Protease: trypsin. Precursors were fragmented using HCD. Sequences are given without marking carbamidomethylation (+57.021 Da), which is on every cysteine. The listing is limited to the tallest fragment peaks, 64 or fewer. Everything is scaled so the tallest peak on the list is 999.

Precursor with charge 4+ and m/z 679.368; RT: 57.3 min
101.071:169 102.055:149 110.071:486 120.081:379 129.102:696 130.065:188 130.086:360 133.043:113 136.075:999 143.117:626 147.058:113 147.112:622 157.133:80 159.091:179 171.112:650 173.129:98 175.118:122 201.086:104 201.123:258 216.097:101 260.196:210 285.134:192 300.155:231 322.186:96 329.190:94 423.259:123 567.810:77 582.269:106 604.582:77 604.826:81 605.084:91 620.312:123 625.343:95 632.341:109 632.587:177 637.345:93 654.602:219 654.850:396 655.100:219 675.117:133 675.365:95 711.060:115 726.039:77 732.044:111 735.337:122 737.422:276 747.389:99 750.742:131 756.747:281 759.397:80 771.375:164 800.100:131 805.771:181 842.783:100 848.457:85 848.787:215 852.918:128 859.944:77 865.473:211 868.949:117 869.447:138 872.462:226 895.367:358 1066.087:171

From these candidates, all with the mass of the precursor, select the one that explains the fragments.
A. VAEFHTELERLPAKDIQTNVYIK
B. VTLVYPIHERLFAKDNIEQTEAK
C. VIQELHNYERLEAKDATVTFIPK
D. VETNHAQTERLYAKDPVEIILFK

A, peptide VAEFHTELERLPAKDIQTNVYIK.

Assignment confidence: almost certain, 99%
Peak annotations:
101.071: immonium Q
102.055: immonium E
110.071: immonium H
120.081: immonium F
129.102: y(1)-H2O
130.086: y(1)-NH3
136.075: immonium Y
143.117: a(2)
147.112: y(1)
171.112: b(2)
201.086: internal AE
216.097: internal TN
260.196: y(2)
285.134: internal FH
300.155: b(3)
423.259: y(3)
604.582: y(20)++++
654.602: y(22)++++
654.850: y(22)++++ isotope
655.100: y(22)++++ 2nd isotope
711.060: y(18)+++
737.422: y(6)
747.389: b(13)++
756.747: y(19)+++
805.771: y(20)+++
848.787: y(21)+++
859.944: b(15)-H2O++
865.473: y(7)
868.949: b(15)++
869.447: b(15)++ isotope
872.462: y(22)+++
1066.087: y(18)++